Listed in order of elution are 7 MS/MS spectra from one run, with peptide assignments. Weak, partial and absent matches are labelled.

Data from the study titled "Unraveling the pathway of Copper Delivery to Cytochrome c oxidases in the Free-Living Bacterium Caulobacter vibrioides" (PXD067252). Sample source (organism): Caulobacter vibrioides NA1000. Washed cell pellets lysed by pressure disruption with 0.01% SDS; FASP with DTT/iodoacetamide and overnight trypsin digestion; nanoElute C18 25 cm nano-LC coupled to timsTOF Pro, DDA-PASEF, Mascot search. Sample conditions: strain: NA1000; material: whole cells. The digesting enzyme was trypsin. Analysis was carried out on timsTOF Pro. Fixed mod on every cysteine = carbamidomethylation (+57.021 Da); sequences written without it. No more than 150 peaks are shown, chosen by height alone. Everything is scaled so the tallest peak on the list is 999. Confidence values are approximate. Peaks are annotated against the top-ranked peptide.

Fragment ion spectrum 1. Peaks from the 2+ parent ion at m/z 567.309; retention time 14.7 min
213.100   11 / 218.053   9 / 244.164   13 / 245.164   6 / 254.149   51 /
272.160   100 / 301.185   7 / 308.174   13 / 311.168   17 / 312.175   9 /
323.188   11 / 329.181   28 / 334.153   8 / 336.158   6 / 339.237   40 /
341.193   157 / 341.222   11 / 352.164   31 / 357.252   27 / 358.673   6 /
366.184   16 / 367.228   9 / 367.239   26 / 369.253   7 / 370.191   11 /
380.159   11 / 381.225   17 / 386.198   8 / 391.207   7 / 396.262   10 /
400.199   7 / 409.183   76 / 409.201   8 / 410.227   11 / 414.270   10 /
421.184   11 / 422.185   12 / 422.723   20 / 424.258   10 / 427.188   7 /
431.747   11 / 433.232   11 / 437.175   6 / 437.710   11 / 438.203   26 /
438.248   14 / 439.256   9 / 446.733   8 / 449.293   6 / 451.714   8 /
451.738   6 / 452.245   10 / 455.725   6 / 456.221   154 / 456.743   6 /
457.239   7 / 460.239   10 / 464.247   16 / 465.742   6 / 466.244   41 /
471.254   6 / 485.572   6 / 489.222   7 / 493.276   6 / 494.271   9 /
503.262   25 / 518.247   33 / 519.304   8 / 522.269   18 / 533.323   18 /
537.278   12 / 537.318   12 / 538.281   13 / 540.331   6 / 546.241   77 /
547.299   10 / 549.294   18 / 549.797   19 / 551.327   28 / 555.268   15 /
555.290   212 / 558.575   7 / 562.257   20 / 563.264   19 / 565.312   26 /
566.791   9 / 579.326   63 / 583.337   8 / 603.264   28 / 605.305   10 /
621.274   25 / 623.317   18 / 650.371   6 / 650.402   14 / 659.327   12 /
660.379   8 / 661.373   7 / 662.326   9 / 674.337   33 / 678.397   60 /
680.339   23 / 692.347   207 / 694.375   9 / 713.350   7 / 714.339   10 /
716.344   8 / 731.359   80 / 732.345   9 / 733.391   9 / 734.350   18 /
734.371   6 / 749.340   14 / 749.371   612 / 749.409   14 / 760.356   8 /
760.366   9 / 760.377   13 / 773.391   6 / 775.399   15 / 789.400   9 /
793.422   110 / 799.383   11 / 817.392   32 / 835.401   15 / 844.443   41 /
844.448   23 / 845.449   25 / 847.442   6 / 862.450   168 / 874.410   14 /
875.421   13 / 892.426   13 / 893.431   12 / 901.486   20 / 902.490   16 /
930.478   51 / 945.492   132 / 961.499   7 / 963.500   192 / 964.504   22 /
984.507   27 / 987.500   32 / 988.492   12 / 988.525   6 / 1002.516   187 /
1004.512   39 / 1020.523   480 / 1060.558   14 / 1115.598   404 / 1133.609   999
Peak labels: no assignments
What it could be: no confident match
Observed mass: 1132.603 Da

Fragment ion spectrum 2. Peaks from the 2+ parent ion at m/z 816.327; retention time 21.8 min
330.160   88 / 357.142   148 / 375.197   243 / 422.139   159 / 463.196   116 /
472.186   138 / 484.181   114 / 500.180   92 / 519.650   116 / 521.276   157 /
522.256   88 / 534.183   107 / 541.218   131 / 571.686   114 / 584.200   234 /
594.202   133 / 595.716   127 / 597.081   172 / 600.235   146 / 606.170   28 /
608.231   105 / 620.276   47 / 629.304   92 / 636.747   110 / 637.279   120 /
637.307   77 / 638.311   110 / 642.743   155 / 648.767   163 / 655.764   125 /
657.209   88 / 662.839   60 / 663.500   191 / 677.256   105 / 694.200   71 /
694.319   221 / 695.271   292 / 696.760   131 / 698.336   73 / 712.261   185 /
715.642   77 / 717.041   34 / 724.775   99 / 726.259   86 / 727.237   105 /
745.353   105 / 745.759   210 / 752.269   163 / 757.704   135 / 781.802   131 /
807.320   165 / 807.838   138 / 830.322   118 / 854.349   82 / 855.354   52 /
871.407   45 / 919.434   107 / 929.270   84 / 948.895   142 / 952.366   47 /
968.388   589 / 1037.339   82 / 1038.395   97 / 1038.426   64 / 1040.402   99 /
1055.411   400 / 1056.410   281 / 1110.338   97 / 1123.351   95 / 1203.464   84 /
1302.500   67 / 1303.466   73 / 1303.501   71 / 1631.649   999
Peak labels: no assignments
What it could be: none found
Observed mass: 1630.639 Da

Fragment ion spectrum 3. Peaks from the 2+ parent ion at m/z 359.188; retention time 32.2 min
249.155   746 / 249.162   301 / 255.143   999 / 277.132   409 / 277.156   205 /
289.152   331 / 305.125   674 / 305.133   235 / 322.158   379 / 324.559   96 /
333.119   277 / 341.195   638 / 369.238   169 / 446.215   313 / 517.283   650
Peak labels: no assignments
What it could be: not identified
Observed mass: 716.361 Da

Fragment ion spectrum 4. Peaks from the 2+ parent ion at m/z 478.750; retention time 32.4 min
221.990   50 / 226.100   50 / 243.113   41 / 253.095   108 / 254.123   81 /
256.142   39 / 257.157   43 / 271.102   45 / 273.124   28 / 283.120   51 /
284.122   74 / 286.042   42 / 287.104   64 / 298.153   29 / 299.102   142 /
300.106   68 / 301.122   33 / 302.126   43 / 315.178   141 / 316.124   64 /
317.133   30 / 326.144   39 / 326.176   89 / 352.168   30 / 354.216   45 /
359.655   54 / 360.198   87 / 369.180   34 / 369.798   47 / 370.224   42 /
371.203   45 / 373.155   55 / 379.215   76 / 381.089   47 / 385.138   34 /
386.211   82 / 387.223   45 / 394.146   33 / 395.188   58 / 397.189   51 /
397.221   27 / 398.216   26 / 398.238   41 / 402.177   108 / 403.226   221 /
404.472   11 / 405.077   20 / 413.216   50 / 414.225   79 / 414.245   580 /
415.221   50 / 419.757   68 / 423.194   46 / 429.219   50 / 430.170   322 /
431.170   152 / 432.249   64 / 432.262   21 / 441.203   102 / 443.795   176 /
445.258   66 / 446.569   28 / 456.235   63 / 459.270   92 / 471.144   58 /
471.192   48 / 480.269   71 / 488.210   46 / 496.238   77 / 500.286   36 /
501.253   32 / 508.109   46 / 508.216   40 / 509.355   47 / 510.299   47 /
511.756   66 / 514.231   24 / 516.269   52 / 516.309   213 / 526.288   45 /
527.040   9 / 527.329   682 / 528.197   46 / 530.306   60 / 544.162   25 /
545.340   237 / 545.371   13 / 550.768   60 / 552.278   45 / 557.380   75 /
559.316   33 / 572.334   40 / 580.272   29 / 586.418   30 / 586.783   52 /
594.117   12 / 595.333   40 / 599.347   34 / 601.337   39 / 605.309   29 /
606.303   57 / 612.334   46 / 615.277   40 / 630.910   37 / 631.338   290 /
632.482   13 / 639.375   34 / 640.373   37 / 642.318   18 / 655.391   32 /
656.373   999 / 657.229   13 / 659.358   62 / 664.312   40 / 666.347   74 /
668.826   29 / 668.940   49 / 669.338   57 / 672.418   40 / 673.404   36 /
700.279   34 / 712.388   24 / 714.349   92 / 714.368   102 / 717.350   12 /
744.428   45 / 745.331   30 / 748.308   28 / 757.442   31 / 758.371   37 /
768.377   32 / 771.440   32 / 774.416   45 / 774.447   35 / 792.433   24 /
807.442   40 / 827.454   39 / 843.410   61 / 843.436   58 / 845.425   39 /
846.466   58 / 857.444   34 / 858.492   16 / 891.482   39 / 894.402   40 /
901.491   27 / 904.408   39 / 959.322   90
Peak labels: no assignments
What it could be: no peptide assigned
Observed mass: 955.485 Da

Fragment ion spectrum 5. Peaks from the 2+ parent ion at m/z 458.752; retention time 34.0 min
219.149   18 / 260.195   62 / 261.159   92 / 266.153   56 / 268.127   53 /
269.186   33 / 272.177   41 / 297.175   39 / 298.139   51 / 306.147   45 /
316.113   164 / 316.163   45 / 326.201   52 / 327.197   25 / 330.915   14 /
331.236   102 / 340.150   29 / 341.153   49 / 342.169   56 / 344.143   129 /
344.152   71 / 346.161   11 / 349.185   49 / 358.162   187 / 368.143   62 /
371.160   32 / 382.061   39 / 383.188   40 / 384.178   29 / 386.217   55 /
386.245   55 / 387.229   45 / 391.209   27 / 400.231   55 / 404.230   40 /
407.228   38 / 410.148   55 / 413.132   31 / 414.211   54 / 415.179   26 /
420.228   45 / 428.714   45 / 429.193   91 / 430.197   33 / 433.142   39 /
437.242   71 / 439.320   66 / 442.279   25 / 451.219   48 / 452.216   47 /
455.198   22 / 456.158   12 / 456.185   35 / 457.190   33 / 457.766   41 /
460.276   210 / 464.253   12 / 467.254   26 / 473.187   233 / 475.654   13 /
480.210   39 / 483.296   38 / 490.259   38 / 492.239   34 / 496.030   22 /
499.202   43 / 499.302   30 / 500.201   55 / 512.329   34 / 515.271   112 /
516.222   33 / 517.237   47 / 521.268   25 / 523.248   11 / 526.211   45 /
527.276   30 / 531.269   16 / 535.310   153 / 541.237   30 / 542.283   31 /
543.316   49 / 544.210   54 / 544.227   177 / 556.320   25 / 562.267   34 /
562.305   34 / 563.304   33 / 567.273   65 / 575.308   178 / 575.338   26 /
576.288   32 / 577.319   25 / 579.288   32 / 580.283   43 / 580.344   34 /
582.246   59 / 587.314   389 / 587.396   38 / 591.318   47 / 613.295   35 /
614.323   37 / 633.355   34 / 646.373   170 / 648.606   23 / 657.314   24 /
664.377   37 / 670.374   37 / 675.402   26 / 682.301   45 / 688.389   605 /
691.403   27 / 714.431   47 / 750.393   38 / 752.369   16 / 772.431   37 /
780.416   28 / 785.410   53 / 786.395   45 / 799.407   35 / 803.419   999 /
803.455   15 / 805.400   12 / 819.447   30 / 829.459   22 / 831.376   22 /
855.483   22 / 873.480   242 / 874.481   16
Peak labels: 803.419 is y7+ | 688.389 is y6+ | 473.187 is internal-DLDE | 358.162 is internal-LDE | 575.308 is y5+ | 316.113 is internal-DEA | 331.236 is y3+ | 260.195 is y2+ | 785.410 is y7-H2O+ | 786.395 is y7-NH3+ | 670.374 is y6-H2O+ | 340.150 is internal-LDE-H2O | 657.314 is b6+
What it could be: {"IDLDEALK": "favoured, 80%"}
Observed mass: 915.489 Da

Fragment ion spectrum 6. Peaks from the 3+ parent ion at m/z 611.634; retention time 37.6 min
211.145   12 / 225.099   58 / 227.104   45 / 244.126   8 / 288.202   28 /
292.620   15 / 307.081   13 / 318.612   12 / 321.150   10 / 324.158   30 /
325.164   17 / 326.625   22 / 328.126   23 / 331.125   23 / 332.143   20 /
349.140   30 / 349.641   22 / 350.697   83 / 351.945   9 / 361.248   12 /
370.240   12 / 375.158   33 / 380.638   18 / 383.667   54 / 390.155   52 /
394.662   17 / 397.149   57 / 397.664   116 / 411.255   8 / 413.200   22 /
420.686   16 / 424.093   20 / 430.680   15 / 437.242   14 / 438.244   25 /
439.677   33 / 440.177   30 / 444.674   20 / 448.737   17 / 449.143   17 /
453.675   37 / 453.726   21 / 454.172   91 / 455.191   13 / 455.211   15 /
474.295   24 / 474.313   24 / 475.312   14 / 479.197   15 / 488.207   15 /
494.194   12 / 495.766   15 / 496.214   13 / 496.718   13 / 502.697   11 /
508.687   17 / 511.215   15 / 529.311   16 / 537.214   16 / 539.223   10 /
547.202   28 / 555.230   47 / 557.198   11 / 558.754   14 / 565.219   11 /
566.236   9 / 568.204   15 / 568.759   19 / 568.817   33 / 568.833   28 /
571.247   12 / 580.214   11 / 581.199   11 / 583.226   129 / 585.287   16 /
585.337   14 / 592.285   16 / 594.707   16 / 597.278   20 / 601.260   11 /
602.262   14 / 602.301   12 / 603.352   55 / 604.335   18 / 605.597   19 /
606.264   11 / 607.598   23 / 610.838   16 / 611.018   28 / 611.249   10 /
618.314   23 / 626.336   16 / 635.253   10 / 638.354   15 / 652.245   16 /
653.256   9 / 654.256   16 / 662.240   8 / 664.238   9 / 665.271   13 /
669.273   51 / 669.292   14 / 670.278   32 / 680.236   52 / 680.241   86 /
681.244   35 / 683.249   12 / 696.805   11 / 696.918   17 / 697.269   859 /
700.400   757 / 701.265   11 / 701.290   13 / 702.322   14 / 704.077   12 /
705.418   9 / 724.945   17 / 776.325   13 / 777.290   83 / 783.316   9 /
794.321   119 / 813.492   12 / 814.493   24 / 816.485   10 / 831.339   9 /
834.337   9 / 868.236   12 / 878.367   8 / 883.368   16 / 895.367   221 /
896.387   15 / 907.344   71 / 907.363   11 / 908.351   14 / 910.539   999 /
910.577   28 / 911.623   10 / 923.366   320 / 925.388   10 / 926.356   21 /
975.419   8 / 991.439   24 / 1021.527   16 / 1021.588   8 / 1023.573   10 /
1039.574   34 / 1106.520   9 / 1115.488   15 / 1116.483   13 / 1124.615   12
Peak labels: no assignments
What it could be: unassigned
Observed mass: 1831.880 Da

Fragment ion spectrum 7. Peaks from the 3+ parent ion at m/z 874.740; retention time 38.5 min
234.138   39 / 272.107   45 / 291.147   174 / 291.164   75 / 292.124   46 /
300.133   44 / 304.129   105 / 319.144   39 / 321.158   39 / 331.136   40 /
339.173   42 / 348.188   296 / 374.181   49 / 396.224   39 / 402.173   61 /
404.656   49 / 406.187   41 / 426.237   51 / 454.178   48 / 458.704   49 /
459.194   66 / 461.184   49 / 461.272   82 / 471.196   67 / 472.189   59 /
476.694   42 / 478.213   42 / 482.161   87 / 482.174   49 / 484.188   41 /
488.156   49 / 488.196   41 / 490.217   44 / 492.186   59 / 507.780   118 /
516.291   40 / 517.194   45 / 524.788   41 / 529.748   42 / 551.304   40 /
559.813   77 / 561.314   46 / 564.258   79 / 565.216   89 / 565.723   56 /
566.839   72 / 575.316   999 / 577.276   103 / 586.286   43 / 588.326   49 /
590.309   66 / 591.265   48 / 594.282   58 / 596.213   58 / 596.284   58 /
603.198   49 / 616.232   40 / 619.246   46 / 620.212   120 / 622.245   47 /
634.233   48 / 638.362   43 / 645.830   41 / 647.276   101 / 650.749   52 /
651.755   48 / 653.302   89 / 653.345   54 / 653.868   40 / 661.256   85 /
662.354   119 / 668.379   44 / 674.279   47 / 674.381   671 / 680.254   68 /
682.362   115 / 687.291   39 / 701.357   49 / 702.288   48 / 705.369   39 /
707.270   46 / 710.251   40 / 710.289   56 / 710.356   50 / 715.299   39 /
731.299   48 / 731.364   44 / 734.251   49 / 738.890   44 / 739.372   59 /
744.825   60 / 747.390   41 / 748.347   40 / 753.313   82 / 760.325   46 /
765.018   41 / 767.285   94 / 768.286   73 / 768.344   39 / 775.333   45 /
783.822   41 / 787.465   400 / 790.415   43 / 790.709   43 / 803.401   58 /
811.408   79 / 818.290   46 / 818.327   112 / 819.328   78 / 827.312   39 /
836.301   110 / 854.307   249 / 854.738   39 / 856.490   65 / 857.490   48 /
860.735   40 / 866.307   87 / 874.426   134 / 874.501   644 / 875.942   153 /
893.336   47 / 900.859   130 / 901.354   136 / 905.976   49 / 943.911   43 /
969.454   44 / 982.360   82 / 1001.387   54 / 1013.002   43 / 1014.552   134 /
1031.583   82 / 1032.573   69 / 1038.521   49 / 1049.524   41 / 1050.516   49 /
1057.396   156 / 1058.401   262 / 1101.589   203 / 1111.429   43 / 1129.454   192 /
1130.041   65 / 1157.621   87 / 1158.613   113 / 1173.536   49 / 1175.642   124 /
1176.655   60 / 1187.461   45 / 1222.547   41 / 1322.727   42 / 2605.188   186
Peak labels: no assignments
What it could be: no confident match
Observed mass: 2621.198 Da